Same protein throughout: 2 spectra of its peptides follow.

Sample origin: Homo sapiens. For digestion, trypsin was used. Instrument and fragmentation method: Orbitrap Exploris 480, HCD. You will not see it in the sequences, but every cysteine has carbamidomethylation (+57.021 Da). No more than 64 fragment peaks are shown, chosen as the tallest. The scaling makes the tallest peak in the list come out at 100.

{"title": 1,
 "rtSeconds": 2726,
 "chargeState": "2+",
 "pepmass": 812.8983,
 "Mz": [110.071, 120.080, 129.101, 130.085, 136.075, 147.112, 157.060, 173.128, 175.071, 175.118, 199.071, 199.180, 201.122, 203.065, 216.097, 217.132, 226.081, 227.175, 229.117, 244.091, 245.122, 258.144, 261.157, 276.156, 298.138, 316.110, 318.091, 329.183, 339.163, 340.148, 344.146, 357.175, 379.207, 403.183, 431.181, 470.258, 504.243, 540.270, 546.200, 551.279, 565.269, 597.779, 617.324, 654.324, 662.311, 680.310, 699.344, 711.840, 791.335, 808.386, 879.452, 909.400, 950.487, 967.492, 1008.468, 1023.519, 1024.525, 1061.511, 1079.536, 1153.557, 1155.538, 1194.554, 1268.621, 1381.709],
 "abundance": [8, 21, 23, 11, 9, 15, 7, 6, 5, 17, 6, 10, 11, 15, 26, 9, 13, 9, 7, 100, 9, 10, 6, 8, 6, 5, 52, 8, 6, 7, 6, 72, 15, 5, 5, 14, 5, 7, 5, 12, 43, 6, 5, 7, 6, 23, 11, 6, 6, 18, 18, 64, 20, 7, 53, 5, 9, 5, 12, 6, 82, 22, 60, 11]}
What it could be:
  NEILFVTQDGEGFR (confidence 99%)
Ion assignments: 175.118 y1, 379.207 y3, 565.269 y5, 909.400 y8, 1008.468 y9, 1155.538 y10, 1268.621 y11, 1381.709 y12, 244.091 b2, 357.175 b3, 470.258 b4, 617.324 b5, 791.335 y7-NH3, 226.081 b2-H2O, 339.163 b3-H2O, 340.148 b3-NH3, 216.097 a2, 329.183 a3, 173.128 int VT-CO, 199.180 int IL-CO, 201.122 int VT, 227.175 int IL, 261.157 int LF, 120.080 immonium F

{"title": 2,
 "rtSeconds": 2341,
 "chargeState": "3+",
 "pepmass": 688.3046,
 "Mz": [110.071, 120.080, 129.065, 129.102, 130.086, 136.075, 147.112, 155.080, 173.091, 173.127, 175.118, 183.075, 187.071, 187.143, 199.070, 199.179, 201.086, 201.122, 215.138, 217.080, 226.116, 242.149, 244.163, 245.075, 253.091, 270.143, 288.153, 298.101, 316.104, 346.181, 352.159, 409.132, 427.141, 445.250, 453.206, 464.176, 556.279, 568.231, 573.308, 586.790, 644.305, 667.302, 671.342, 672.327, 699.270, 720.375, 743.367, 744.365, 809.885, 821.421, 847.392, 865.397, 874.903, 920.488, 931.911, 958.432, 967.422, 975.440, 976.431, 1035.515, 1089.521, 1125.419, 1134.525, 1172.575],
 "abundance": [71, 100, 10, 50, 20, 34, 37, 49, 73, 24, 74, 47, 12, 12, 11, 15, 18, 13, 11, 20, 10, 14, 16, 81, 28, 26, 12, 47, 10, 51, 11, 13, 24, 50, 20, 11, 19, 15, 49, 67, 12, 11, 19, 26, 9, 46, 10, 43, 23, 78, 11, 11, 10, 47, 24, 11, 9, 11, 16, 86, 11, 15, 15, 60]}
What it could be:
  EADEMDSIHDVTFQVGNR (confidence 99%)
Ion assignments: 175.118 y1, 346.181 y3, 445.250 y4, 573.308 y5, 720.375 y6, 821.421 y7, 920.488 y8, 1035.515 y9, 1172.575 y10, 586.790 y10²⁺, 744.365 y13²⁺, 809.885 y14²⁺, 931.911 y16²⁺, 201.086 b2, 556.279 y5-NH3, 865.397 y15-H2O²⁺, 958.432 y17-H2O²⁺, 183.075 b2-H2O, 298.101 b3-H2O, 427.141 b4-H2O, 1125.419 b10-H2O, 173.091 a2, 173.127 int SI-CO, 187.071 int AD, 201.122 int SI, 217.080 int DE-CO, 245.075 int DE, 253.091 int HD, 352.159 int HDV, 453.206 int DSIH, 110.071 immonium H, 120.080 immonium F

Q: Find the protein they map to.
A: Inhibitor of Bruton tyrosine kinase (IBTK, Q9P2D0).

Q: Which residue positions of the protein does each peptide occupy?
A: NEILFVTQDGEGFR (448-461), EADEMDSIHDVTFQVGNR (556-573).

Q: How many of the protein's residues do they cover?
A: Sequence coverage is 2% (32 of 1353 residues).